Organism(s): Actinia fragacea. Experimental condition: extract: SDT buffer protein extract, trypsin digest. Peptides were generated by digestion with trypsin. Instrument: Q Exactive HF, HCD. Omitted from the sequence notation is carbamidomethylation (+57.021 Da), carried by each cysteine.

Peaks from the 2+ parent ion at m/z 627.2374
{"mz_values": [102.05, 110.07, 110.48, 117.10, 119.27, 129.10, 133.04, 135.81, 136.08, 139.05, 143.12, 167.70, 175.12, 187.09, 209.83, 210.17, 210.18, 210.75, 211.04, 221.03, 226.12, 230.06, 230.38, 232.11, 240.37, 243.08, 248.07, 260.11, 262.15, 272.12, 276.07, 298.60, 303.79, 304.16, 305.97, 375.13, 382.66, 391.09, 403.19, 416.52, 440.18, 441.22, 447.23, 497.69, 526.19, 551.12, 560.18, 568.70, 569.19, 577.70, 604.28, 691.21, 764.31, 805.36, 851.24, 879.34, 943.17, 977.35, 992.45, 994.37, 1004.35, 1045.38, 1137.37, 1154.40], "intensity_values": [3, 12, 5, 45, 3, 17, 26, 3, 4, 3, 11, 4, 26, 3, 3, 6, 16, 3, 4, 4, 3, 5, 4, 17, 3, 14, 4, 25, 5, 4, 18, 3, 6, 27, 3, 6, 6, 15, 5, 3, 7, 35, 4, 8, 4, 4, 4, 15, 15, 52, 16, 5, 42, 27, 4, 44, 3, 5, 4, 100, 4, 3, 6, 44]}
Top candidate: VCDDCYHER, probability 99%
PTMs: only the fixed ones
Elemental formula: C49H72N16O19S2
Precursor mass error: +0.1 ppm
Protein: Four and a half LIM domains protein 2-like (LOC116299766, A0A6P8IAU5)
Protein positions: 112-120
Observed mass: 1252.460 Da
Peptide ends: one end was not made by the enzyme
Peak identities: immonium H at 110.07, immonium C(cam) at 133.04, immonium Y at 136.08, y1 at 175.12, a2 at 232.11, CD-CO internal at 248.07, b2 at 260.11, CD internal at 276.07, y2 at 304.16, b3 at 375.13, y5(2+) at 382.66, CDD internal at 391.09, y6(2+) at 440.18, y3 at 441.22, y7(2+) at 497.69, CDDC internal at 551.12, y8-H2O(2+) at 568.70, y8-NH3(2+) at 569.19, y8(2+) at 577.70, y4 at 604.28, y5 at 764.31, y6 at 879.34, y7-NH3 at 977.35, y7 at 994.37, y8-NH3 at 1137.37, y8 at 1154.40